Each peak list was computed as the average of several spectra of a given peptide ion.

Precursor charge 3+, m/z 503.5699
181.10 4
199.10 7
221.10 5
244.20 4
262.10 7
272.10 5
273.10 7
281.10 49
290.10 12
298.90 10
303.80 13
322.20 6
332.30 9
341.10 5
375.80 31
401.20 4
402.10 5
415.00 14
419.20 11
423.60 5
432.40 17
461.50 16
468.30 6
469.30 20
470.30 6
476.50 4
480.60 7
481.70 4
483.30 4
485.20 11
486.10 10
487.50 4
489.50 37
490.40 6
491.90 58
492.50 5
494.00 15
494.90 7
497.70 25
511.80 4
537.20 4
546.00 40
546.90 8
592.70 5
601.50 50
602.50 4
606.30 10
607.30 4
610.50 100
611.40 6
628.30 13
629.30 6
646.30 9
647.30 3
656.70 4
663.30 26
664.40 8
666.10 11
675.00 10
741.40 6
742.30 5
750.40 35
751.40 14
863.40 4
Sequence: C(+57.02)EELNISGHFFR
Probability: 99%
Modifications: carbamidomethylation on C1
Elemental formula: C66H97N19O20S
Monoisotopic mass: 1507.6878 Da
Bonds covered: 10 of 11
Residues whose order the peaks leave open: F11-R12
Fragment ions: 262.10 [a2]; 272.10 [b2-H2O]; 290.10 [b2]; 303.80 [y4++]; 322.20 [y2]; 332.30 [y5++]; 375.80 [y6++]; 419.20 [b3]; 432.40 [y7++]; 469.30 [y3]; 470.30 [y3 iso1]; 489.50 [y8++]; 497.70 [prec-H2O+++]; 546.00 [y9++]; 601.50 [y10-H2O++]; 606.30 [y4]; 607.30 [y4 iso1]; 610.50 [y10++]; 628.30 [b5-H2O]; 646.30 [b5]; 647.30 [b5 iso1]; 663.30 [y5]; 664.40 [y5 iso1]; 666.10 [y11-H2O++]; 675.00 [y11++]; 750.40 [y6]; 751.40 [y6 iso1]; 863.40 [y7]

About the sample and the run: Taxonomy: Schizosaccharomyces pombe. Fragmentation technique: CID. Fragment masses are of low resolution, good to about 0.5 m/z.